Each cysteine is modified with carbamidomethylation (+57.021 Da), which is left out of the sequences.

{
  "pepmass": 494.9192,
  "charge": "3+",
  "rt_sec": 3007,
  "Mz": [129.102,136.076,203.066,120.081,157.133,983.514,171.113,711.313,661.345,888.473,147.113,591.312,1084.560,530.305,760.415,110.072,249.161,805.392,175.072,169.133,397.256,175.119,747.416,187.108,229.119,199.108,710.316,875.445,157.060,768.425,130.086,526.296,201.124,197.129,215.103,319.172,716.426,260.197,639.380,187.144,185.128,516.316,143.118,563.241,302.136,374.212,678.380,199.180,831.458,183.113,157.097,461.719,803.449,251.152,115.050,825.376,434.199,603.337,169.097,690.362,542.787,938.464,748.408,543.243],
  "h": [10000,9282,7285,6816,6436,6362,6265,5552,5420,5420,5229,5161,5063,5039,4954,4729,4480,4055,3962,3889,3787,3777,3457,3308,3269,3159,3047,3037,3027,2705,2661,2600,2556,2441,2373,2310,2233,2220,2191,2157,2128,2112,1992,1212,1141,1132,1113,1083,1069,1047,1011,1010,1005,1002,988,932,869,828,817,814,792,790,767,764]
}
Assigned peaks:
y1: 147.113
y2: 260.197
y3: 397.256
y4: 526.296
y5: 639.380
y6: 768.425
y8: 983.514
y9: 1084.560
y9++: 542.787
y10++: 591.312
b2: 203.066
b3: 302.136
y1-H2O: 129.102
y1-NH3: 130.086
a2: 175.072
PTSQE internal: 543.243
imm(H): 110.072
First choice: SDVPTSQELEHLK 99%
Mods: none; Theoretical neutral mass: 1481.7362 Da; Precursor mass error: -0.3 ppm; Matched intensity: 34%; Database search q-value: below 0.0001
Apparently also in the isolation window: LDVMLQNR, 2+, precursor 494.77. Ions: y1 175.119, b2 229.119, y4 530.305, y5 661.345, y6 760.415, y7 875.445

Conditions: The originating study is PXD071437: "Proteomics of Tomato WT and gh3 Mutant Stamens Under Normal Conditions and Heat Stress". Species of origin: Solanum lycopersicum. Conditions of this sample: strain: Micro-Tom; material: stamens from 10 mm floral buds. The proteins underwent trypsin digestion. The data come from Q Exactive.